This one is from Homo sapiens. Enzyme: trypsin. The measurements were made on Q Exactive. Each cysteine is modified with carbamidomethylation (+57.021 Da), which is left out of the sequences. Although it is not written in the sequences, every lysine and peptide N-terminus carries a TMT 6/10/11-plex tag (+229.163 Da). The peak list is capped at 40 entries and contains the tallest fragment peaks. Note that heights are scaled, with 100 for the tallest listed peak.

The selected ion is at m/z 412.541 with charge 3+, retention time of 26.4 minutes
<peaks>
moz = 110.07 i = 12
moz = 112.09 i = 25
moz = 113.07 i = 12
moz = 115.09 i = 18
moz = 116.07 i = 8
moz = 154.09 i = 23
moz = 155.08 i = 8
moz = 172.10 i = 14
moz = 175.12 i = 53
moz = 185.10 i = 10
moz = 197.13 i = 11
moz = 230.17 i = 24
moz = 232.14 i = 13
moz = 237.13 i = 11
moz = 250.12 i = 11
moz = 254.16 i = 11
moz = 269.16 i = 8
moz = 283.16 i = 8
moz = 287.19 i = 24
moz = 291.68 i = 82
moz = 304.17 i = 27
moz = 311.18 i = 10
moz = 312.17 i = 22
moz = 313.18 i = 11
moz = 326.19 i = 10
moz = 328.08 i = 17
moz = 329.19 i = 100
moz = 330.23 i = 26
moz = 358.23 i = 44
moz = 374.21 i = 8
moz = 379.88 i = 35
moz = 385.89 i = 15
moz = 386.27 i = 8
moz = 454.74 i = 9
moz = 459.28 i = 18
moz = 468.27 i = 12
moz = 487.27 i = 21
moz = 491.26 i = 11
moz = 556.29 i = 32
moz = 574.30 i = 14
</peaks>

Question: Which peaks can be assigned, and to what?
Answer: 112.09 (immonium R-NH3), 155.08 (int(PG)), 175.12 (y1), 230.17 (whole tag), 232.14 (y2), 254.16 (int(PR)), 283.16 (y5-NH3++), 287.19 (b1), 291.68 (y5++), 311.18 (y3-H2O), 312.17 (y3-NH3), 326.19 (y6-H3PO4++), 329.19 (y3), 330.23 (a2), 358.23 (b2), 379.88 (p-H3PO4+++), 459.28 (a3), 468.27 (y4-NH3), 487.27 (b3), 556.29 (b4-H3PO4)

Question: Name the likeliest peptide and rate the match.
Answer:
- GAES[Phospho]PRPGR (prob. 0.99)

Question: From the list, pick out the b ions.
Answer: b1, b2 and b3.

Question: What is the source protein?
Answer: Isoform 2 of Antigen peptide transporter 1 (TAP1, Q03518-2), residues 44 to 52.

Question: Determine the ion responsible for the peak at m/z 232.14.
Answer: The ion y2 accounts for m/z 232.14: the last 2 residues (GR), charge 1+.